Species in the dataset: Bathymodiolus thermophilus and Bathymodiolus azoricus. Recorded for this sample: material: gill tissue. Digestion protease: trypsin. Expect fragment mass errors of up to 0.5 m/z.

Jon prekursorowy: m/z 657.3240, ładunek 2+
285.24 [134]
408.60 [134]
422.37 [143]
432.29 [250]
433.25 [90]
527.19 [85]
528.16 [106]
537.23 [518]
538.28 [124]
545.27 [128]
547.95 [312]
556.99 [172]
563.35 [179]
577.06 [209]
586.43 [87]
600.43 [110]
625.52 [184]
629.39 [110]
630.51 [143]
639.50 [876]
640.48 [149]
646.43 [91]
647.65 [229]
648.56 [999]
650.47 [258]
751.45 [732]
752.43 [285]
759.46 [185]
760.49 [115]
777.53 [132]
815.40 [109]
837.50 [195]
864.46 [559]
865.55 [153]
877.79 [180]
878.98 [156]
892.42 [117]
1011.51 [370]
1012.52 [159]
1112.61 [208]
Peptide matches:
1) NSTFLTLDQM(+15.99)K (firm)
PTMs: oxidation on M10
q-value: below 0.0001
Neutral mass: 1312.633 Da
Order taken from the database: Q9-K11
Interpreted peaks:
- b3-H2O, 285.24
- y3, 422.37
- b4-H2O, 432.29
- y4, 537.23
- y4 iso1, 538.28
- b5-H2O, 545.27
- y9-H2O 2+, 547.95
- y9 2+, 556.99
- b5, 563.35
- y10 2+, 600.43
- b6-H2O, 646.43
- parent-H2O 2+, 648.56
- y5, 650.47
- y6, 751.45
- y6 iso1, 752.43
- b7-H2O, 759.46
- b7, 777.53
- y7, 864.46
- y7 iso1, 865.55
- b8, 892.42
- y8, 1011.51
- y8 iso1, 1012.52
- y9, 1112.61